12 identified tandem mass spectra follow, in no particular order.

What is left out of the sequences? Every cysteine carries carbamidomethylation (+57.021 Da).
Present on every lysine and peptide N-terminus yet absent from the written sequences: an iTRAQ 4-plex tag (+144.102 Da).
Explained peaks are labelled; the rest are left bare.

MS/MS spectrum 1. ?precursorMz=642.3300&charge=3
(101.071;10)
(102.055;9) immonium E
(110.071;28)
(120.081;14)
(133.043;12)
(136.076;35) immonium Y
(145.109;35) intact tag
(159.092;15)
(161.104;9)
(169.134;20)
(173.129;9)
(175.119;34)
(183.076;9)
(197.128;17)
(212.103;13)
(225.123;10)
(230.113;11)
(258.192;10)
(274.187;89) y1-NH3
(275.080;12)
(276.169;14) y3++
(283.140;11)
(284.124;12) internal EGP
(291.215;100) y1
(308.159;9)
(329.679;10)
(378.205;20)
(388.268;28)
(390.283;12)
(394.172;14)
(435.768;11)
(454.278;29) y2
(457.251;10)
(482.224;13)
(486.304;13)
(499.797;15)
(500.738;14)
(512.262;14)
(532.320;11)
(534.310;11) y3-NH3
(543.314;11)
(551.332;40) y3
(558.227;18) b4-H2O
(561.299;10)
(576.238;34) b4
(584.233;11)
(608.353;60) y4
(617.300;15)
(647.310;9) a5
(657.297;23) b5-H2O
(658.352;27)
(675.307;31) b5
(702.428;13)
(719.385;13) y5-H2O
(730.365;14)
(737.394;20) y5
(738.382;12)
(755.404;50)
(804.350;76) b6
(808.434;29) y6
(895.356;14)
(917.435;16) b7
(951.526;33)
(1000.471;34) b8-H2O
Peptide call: DDNSVELTVAEGPYK - high
Elemental formula: C78[13C]6H133N19[15N]2O30; Calculated monoisotopic mass: 1923.9669 Da; Backbone bonds with an ion: 10 of 14; Species: Mus musculus; Measured neutral mass: 1923.968 Da

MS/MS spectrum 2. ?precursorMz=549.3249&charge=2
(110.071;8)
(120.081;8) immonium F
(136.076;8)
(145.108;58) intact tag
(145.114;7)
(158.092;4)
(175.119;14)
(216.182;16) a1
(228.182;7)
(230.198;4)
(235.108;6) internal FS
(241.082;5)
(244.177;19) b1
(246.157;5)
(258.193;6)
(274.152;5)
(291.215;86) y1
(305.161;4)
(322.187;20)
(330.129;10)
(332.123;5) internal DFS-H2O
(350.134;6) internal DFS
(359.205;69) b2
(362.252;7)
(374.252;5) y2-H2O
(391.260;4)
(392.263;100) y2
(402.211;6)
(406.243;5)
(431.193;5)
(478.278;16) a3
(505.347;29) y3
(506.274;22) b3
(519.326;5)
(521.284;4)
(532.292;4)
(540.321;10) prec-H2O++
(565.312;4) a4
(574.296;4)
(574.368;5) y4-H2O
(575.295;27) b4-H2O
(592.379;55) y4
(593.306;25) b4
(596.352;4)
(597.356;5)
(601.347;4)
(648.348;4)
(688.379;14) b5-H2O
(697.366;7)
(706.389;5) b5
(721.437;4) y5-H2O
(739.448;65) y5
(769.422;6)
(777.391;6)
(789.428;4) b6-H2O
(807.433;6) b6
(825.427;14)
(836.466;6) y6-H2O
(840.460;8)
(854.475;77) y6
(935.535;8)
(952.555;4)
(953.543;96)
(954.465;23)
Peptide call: VDFSITK - high
Elemental formula: C45[13C]6H84N10[15N]2O14; Calculated monoisotopic mass: 1096.6372 Da; Backbone bonds with an ion: 6 of 6; Species: Mus musculus; Measured neutral mass: 1096.635 Da

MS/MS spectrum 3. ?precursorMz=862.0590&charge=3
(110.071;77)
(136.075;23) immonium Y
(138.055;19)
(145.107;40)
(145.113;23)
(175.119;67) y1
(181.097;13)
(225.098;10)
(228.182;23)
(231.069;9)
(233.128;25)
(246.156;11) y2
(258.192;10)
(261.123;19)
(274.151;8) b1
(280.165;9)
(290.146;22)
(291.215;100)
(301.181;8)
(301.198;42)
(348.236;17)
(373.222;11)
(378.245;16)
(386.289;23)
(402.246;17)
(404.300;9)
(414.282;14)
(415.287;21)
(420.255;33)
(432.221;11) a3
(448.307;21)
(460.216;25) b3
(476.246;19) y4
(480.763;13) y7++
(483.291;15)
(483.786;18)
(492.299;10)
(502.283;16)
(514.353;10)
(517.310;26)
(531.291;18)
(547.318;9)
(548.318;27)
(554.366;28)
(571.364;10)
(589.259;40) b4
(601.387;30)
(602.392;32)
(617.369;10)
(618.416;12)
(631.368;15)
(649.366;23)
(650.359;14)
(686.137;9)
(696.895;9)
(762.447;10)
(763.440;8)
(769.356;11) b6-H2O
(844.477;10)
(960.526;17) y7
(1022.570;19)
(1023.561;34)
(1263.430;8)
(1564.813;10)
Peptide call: EGEEPTVYSDDEEPKDETAR - fairly high
Elemental formula: C102[13C]6H166N26[15N]2O45; Calculated monoisotopic mass: 2583.1704 Da; Backbone bonds with an ion: 7 of 19; Species: Mus musculus; Measured neutral mass: 2583.155 Da

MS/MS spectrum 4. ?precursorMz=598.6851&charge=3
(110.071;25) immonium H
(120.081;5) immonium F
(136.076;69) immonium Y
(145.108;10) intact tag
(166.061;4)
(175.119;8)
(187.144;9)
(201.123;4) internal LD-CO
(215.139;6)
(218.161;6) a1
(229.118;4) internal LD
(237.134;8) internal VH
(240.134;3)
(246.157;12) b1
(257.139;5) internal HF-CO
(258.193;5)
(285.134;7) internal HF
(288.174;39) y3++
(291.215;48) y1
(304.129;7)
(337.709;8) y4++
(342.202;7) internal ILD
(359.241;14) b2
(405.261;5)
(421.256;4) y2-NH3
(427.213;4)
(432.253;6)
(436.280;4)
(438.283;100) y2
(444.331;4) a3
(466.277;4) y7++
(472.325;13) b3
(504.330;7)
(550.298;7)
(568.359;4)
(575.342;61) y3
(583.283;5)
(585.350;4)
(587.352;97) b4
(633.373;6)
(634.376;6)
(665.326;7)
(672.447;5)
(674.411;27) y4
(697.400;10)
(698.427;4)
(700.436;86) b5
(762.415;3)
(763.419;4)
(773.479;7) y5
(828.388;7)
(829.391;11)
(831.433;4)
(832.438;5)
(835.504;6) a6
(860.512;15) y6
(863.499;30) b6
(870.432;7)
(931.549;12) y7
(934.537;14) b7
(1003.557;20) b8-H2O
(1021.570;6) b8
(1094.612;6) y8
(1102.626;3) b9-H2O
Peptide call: TILDLYASVVHFK - high
Elemental formula: C80[13C]6H136N18[15N]2O21; Calculated monoisotopic mass: 1793.0331 Da; Backbone bonds with an ion: 12 of 12; Species: Mus musculus; Measured neutral mass: 1793.033 Da

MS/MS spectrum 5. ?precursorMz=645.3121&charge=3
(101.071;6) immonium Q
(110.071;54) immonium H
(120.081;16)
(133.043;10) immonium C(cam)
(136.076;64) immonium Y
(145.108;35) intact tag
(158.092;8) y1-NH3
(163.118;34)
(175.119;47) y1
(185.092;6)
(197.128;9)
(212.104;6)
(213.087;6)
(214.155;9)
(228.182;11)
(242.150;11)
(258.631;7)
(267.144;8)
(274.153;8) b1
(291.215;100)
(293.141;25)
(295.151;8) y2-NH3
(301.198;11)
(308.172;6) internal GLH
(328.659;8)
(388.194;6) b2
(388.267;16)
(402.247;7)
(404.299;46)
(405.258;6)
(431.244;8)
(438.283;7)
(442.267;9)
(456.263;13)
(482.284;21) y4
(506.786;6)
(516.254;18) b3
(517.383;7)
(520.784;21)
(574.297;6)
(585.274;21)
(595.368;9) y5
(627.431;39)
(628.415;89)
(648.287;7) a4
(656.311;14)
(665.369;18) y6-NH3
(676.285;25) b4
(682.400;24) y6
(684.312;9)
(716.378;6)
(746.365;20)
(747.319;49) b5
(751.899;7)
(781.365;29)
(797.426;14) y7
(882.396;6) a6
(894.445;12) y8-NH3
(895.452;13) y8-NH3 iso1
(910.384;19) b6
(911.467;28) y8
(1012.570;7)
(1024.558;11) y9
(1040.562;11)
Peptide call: ENQCAYINDSIGLHR - high
Elemental formula: C78[13C]3H128N25[15N]O27S; Calculated monoisotopic mass: 1932.9234 Da; Backbone bonds with an ion: 12 of 14; Species: Mus musculus; Measured neutral mass: 1932.914 Da

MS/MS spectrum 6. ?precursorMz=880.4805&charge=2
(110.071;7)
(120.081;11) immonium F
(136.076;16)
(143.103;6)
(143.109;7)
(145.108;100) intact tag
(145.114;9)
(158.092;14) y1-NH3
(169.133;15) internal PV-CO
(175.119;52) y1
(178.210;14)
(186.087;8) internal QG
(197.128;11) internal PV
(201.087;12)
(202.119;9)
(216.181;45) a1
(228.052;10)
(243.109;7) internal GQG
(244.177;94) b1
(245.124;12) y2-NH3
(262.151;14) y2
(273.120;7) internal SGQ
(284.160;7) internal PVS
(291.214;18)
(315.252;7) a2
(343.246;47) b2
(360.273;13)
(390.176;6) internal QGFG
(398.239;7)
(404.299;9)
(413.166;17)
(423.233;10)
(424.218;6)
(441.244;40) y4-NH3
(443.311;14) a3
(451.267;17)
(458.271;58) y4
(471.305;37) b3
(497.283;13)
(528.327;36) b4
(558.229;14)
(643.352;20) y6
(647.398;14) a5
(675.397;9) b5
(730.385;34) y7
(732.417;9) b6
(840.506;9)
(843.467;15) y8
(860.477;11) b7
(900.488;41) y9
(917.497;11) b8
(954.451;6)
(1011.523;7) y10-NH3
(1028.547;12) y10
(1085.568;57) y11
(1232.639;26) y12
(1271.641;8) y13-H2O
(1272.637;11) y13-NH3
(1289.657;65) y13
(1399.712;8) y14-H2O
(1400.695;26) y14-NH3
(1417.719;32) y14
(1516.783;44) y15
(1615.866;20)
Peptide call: VVQGFGQGISGQPVSR - high
Elemental formula: C74[13C]3H126N23[15N]O23; Calculated monoisotopic mass: 1758.9499 Da; Backbone bonds with an ion: 13 of 15; Species: Mus musculus; Measured neutral mass: 1758.946 Da

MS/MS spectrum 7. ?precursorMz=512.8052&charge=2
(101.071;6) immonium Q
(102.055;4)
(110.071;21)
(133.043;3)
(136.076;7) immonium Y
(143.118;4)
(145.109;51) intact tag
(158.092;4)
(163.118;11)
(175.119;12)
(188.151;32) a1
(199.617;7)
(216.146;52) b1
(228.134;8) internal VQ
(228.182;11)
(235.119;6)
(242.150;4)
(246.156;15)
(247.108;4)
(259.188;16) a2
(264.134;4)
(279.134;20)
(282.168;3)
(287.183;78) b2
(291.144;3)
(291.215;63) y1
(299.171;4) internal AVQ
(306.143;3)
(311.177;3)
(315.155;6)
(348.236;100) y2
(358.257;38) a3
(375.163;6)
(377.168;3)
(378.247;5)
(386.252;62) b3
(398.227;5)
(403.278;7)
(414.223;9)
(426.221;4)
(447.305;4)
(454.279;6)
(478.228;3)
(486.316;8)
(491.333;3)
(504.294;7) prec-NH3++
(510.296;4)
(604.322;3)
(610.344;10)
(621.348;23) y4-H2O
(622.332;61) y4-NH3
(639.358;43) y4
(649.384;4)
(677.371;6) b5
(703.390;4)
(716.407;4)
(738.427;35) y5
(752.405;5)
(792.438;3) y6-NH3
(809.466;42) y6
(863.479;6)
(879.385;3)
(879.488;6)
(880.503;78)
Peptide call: AAVQYGK - fairly high
Elemental formula: C41[13C]6H77N11[15N]2O12; Calculated monoisotopic mass: 1023.5957 Da; Backbone bonds with an ion: 5 of 6; Species: Mus musculus; Measured neutral mass: 1023.596 Da

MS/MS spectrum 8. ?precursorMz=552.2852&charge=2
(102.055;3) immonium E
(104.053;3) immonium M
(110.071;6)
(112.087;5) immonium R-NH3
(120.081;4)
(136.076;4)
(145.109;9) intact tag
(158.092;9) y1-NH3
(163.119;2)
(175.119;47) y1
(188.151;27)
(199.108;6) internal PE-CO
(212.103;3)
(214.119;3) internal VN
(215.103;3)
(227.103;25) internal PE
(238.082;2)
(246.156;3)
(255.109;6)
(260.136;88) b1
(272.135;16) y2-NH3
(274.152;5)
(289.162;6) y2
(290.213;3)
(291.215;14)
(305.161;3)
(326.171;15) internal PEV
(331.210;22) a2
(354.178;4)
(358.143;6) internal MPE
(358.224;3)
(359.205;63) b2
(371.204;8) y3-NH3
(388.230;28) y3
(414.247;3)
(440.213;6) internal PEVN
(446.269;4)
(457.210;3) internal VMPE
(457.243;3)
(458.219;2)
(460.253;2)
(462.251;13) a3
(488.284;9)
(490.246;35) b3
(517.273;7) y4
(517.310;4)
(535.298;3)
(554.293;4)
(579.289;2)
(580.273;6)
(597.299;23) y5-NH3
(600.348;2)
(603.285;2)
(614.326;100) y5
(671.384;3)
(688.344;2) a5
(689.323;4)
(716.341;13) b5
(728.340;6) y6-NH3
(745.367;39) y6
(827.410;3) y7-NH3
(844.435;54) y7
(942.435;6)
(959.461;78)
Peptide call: DVMPEVNR - high
Elemental formula: C43[13C]3H78N13[15N]O15S; Calculated monoisotopic mass: 1102.5563 Da; Backbone bonds with an ion: 7 of 7; Measured neutral mass: 1102.556 Da

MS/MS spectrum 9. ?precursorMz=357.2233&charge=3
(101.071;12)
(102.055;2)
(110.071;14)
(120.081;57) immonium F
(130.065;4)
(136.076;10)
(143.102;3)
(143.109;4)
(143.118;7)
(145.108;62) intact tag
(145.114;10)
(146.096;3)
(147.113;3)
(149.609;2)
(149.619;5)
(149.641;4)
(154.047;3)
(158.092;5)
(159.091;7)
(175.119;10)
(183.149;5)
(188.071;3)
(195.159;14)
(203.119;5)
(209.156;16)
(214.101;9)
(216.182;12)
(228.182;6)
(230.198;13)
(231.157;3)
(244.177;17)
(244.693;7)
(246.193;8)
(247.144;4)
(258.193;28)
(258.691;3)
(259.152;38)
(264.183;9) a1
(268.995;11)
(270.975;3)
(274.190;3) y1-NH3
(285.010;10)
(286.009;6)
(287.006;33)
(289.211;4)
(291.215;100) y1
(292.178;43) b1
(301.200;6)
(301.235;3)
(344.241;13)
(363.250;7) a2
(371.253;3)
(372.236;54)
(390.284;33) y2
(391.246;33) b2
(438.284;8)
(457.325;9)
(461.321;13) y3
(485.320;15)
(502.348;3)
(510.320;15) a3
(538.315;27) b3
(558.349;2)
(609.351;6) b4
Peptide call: FVFAAVK - fairly high
Elemental formula: C48[13C]6H84N10[15N]2O10; Calculated monoisotopic mass: 1068.6575 Da; Backbone bonds with an ion: 6 of 6; Measured neutral mass: 1068.648 Da

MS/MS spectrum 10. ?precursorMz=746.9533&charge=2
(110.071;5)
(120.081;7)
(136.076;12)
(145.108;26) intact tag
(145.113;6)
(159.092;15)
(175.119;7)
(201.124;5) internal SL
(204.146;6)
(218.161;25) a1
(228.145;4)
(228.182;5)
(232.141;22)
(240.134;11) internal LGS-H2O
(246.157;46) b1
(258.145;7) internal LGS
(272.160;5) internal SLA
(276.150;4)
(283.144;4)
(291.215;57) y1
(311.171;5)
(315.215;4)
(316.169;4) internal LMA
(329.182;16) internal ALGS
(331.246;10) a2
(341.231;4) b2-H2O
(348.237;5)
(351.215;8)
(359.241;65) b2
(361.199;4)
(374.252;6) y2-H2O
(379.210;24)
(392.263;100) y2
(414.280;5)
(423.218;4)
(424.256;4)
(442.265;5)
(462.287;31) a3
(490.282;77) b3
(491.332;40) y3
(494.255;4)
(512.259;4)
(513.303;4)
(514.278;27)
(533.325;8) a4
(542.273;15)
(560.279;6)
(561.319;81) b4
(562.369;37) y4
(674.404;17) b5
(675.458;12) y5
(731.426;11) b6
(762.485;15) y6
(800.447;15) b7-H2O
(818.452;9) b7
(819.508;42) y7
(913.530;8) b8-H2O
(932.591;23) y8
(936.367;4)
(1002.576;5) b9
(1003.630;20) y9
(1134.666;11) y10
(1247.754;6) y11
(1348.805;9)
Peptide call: TLMALGSLAVTK - high
Elemental formula: C61[13C]6H121N15[15N]2O18S; Calculated monoisotopic mass: 1491.8938 Da; Backbone bonds with an ion: 11 of 11; Species: Mus musculus; Measured neutral mass: 1491.892 Da

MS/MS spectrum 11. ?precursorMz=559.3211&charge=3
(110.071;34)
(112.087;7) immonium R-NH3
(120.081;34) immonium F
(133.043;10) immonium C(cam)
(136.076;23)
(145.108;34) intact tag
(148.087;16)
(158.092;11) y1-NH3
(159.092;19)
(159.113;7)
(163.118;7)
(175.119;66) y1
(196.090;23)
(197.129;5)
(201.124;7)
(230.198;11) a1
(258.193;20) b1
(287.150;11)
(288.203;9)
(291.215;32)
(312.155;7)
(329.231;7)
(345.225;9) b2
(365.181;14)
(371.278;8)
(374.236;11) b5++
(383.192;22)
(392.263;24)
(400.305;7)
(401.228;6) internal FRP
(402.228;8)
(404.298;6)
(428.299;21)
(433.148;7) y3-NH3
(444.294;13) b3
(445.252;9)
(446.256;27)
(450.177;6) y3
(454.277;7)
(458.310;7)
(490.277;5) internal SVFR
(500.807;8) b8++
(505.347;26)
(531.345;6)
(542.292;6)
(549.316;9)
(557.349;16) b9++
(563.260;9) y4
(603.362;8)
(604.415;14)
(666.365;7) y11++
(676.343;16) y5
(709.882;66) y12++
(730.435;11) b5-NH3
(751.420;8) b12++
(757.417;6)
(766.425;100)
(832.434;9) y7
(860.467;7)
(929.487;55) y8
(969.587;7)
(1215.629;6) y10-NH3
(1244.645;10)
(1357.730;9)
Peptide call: LSVFRPGVLLCDR - high
Elemental formula: C72[13C]3H126N21[15N]O19S; Calculated monoisotopic mass: 1674.9361 Da; Backbone bonds with an ion: 9 of 12; Species: Mus musculus; Measured neutral mass: 1674.941 Da

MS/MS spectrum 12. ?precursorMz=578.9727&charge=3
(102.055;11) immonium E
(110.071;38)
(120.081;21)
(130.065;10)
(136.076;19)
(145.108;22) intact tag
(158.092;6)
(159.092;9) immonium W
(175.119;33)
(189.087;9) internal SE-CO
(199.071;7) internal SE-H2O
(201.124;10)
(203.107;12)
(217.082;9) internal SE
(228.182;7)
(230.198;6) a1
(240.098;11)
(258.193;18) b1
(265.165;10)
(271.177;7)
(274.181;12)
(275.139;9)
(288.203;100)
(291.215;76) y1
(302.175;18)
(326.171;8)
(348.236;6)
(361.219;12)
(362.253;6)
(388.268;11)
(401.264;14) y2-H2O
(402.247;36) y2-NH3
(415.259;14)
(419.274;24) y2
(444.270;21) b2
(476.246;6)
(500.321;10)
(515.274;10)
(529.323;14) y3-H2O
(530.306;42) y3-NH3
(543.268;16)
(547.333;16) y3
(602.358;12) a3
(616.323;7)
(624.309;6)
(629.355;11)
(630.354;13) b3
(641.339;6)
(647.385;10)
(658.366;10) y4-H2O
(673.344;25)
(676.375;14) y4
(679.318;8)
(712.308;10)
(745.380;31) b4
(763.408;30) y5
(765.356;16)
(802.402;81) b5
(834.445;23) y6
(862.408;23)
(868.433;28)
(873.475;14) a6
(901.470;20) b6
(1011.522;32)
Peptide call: LWWDGVASEQQK - high
Elemental formula: C74[13C]6H119N19[15N]2O22; Calculated monoisotopic mass: 1733.8981 Da; Backbone bonds with an ion: 11 of 11; Species: Mus musculus; Measured neutral mass: 1733.896 Da

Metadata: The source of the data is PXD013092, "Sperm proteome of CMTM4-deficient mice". The sample material stems from Mus musculus. Experimental condition: material: sperm; itraq mix: Cmtm4 knockout and wild type. The digest was prepared with trypsin. The experiment used Q Exactive as its mass spectrometer.